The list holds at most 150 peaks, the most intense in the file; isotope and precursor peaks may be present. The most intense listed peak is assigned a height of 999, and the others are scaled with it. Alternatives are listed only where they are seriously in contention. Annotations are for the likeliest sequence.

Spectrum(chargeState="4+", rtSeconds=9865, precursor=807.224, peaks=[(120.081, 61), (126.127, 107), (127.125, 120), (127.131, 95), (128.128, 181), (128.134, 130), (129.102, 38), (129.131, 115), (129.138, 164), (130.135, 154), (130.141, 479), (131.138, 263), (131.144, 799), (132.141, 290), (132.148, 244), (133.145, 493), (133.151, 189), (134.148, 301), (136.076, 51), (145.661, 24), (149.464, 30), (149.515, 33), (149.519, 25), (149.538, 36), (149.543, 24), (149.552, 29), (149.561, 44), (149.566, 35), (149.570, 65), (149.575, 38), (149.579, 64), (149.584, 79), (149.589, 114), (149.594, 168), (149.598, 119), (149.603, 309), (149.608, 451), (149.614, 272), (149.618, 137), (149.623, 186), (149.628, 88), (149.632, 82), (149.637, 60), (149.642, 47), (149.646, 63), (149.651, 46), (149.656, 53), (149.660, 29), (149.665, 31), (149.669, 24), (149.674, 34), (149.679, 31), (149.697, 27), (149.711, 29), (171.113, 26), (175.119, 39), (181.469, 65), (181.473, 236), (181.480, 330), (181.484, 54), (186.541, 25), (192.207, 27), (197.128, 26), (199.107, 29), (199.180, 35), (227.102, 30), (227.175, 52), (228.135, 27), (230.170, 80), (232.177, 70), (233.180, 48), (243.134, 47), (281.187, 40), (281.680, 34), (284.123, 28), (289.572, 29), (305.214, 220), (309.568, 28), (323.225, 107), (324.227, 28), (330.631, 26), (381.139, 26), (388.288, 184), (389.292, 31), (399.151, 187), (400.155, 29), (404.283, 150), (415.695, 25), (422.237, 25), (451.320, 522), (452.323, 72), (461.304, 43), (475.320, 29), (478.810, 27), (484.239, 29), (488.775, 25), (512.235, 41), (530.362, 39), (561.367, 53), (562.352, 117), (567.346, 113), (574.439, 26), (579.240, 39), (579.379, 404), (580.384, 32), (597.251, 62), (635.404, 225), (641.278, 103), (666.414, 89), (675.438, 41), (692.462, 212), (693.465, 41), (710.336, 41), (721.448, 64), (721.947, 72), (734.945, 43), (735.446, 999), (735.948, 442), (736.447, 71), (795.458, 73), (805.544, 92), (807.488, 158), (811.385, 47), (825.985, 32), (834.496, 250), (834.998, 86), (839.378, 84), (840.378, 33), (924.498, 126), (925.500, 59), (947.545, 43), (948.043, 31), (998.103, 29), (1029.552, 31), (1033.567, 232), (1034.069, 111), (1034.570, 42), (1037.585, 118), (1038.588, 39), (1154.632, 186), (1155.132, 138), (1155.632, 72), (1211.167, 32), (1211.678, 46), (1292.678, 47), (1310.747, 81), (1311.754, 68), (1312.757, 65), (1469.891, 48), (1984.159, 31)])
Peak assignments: y1 = 451.320; y2 = 579.379; y3 = 692.462; y4 = 805.544; b1 = 404.283; b2 = 567.346; b3 = 666.414; b4 = 795.458; b5 = 924.498; b6 = 1037.585; b7 = 1469.891; b7^2+ = 735.446; b9^2+ = 834.496; b11^2+ = 947.545; b13^2+ = 1033.567; b15^2+ = 1154.632; b16^2+ = 1211.167; y2-H2O = 561.367; y2-NH3 = 562.352; y2-NH3^2+ = 281.680; y3-NH3 = 675.438; b9-NH3^2+ = 825.985; PEG internal = 284.123; PEGD internal = 399.151; PEGDL internal = 512.235; PTPEGD internal = 597.251; PEGDLE internal = 641.278; imm Y = 136.076; whole tag = 305.214; reporter ion = 126.127; reporter ion = 127.125; reporter ion = 127.131; reporter ion = 128.128; reporter ion = 128.134; reporter ion = 129.131; reporter ion = 129.138; reporter ion = 130.135; reporter ion = 130.141; reporter ion = 131.138; reporter ion = 131.144; reporter ion = 132.141; reporter ion = 132.148; reporter ion = 133.145; reporter ion = 133.151; reporter ion = 134.148; PEGD internal M+1 = 400.155; y1 M+1 = 452.323; y2 M+1 = 580.384; y3 M+1 = 693.465; b7^2+ M+1 = 735.948; b7^2+ M+2 = 736.447; b9^2+ M+1 = 834.998; b5 M+1 = 925.500; b11^2+ M+1 = 948.043; b13^2+ M+1 = 1034.069; b13^2+ M+2 = 1034.570; b6 M+1 = 1038.588; b15^2+ M+1 = 1155.132; b15^2+ M+2 = 1155.632; b16^2+ M+1 = 1211.678
Proposed peptide: (tmtpro)-VYVEELK(tmtpro)PTPEGDLEILLQK(tmtpro)
Certainty: very strong, 99%
Modifications: a TMTpro tag on the N-terminus, a TMTpro tag on K7 and a TMTpro tag on K20
Cleavages seen: 15 of 19
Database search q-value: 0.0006
Protein: Beta-lactoglobulin (LGB, P02754)
Protein's organism: Bos taurus
Neutral mass: 3224.867 Da
Order taken from the database: P8-T9, P10-E11, G12-D13, L14-E15

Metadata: Organisms in this study: Homo sapiens and Mus musculus. Enzyme used for proteolysis: trypsin. Which instrument and fragmentation? Orbitrap Eclipse and HCD.